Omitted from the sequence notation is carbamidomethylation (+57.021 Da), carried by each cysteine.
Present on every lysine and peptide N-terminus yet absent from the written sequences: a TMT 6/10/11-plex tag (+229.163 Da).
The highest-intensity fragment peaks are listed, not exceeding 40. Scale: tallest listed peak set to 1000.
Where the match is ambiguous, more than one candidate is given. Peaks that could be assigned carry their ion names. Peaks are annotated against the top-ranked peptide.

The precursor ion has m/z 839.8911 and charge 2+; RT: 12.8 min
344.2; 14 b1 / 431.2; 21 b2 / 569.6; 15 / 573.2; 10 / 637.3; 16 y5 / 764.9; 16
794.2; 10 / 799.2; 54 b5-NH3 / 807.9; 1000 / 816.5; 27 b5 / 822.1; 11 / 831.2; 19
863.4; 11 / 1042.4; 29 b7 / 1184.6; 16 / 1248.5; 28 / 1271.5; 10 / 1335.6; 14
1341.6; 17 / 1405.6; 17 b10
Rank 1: NSPQCPESM[+15.9949]EVR 90%
Mods: oxidation on M9; Calculated mass: 1677.7653 Da; Intensity explained: 13%; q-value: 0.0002; Protein's organism: Homo sapiens

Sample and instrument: Derived from Homo sapiens. Sample conditions: run type: fraction series; strain: Jurkat; material: cells; health: T-cell acute lymphoblastic leukemia cell line; time: 4 hours; tmt channels: vehicle (DMSO) x3, ALV1 1 µM, ALV2 1 µM; fraction: 4. Enzyme used for proteolysis: trypsin. Acquisition details: instrument Orbitrap Fusion Lumos, fragmentation CID. Fragments were measured at unit resolution, so match them within 0.5 m/z.